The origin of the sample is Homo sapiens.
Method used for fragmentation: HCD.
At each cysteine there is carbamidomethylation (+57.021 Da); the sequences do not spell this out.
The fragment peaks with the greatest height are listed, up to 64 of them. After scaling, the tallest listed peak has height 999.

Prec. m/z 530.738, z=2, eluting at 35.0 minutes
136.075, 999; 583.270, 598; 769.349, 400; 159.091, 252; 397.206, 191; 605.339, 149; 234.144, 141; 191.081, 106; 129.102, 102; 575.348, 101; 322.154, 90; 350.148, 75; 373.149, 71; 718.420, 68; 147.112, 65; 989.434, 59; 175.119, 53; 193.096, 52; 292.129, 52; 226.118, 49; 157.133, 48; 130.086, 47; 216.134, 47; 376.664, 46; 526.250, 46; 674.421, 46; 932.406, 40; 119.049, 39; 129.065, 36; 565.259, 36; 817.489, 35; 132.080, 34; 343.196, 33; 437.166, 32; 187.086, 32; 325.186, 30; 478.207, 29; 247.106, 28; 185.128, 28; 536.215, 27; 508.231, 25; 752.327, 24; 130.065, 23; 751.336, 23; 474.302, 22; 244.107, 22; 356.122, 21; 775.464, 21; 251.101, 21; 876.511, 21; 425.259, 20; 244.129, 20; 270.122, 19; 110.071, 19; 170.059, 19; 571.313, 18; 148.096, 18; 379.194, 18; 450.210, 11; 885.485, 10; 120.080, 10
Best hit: AGYWGEYSK
Match probability: 99%
Formula: C50H65N11O15
Calculated monoisotopic mass: 1059.4662 Da
Cleavages seen: 8 of 8
Source protein: Sphingomyelin phosphodiesterase (SMPD1, P17405)
Order not shown by the fragments: none
Identified fragments:
b2+ 129.065
y1-H2O+ 129.102
y1-NH3+ 130.086
Y immonium 136.075
y1+ 147.112
W immonium 159.091
y2-H2O+ 216.134
y2+ 234.144
int. WG 244.107
int. YS 251.101
b3+ 292.129
int. YW-CO 322.154
int. YW 350.148
int. WGE 373.149
y6-NH3++ 376.664
y3-H2O+ 379.194
y3+ 397.206
int. GEYS 437.166
a4+ 450.210
b4+ 478.207
y4+ 526.250
int. YWGE 536.215
y5-H2O+ 565.259
y5+ 583.270
y6-H2O+ 751.336
y6-NH3+ 752.327
y6+ 769.349
y7+ 932.406
y8+ 989.434